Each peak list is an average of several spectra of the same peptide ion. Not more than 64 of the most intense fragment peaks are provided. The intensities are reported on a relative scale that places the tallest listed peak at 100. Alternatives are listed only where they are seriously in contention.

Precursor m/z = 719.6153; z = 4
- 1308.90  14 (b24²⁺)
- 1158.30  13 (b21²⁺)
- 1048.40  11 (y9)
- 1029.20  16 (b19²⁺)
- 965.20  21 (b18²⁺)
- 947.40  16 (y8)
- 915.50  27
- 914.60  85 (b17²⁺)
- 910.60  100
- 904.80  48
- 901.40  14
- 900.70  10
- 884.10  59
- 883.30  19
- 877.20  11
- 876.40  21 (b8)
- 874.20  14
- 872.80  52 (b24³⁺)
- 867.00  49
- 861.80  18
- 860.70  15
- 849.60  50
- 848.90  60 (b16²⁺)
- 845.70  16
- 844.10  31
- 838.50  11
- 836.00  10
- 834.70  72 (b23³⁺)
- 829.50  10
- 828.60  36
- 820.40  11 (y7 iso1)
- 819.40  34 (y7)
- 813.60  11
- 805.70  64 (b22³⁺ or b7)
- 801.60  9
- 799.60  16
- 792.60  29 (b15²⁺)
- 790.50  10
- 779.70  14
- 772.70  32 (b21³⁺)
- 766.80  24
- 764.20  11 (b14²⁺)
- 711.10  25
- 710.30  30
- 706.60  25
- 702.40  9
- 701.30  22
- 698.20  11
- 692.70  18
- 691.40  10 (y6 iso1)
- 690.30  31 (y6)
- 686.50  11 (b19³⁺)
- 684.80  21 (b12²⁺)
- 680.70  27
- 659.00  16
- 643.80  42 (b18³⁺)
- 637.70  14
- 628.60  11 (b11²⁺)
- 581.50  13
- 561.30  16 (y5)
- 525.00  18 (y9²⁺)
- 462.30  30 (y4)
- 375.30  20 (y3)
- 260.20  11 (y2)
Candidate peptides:
* KSIPDTYAEHLIASGLMTQEEVSDIK, 99%
Elemental formula: C125H203N31O44S | Source protein: 2-oxoadipate dehydrogenase complex component E1 (Dhtkd1, Q4KLP0) | Protein positions: 456-481 | Order taken from the database: K1-A8, E9-L11, A13-S14, I25-K26

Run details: Taxon: Rattus norvegicus. Tandem mass spectra were obtained by CID. Fragment m/z values are accurate only to about 0.5.